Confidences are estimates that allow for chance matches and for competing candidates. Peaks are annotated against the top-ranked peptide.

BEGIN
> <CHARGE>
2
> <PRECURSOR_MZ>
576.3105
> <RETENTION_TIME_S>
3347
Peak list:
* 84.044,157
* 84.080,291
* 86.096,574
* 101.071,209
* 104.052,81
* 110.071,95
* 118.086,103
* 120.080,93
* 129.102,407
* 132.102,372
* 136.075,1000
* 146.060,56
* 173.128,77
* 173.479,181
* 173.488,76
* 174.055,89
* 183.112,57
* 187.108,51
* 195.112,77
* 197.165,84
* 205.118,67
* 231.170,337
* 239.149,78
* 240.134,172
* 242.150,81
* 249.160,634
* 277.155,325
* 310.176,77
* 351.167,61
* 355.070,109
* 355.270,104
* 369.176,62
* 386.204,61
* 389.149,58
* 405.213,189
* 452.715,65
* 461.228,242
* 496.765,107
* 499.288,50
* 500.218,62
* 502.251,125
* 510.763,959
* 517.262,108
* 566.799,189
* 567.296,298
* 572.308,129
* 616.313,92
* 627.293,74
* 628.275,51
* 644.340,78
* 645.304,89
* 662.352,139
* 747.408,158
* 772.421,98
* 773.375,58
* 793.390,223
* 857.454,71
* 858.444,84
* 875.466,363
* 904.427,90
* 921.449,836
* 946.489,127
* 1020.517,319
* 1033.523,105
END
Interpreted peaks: [(132.10, "y1"), (231.17, "y2"), (747.41, "y6"), (875.47, "y7"), (277.16, "b2"), (405.21, "b3"), (662.35, "b5"), (793.39, "b6"), (921.45, "b7"), (461.23, "b7++"), (1020.52, "b8"), (510.76, "b8++"), (857.45, "y7-H2O"), (858.44, "y7-NH3"), (644.34, "b5-H2O"), (904.43, "b7-NH3"), (452.72, "b7-NH3++"), (502.25, "b8-NH3++"), (249.16, "a2"), (242.15, "internal-LQ"), (386.20, "internal-QKE"), (389.15, "internal-EMQ"), (499.29, "internal-LQKE"), (84.04, "imm. E-H2O"), (84.08, "imm. K-NH3"), (86.10, "imm. L/I"), (101.07, "imm. Q"), (104.05, "imm. M"), (136.08, "imm. Y")]
Proposed sequence: YLQKEMQVI, confident, 99%
PTMs: none
Chemical formula: C52H86N12O15S
Monoisotopic mass: 1150.6056 Da
Explained intensity: 68%
Bond coverage: 6 of 8
Taxon: Homo sapiens
Precursor neutral mass: 1150.606 Da
Residues the ladder does not order: Y1-L2, K4-E5

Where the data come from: This one is from Homo sapiens. Sample conditions: run type: fraction series; strain: SK-N-MC expressing HLA-A*02:01; material: cells; health: Ewing sarcoma; treatment: interferon gamma; dose: 100 IU/mL; time: 24 h; extract: HLA class I peptides (bb7.2 immunoprecipitation); fraction: 10. Protease treatment was omitted before the peptides were measured. Fragmentation: HCD; instrument: Orbitrap Fusion.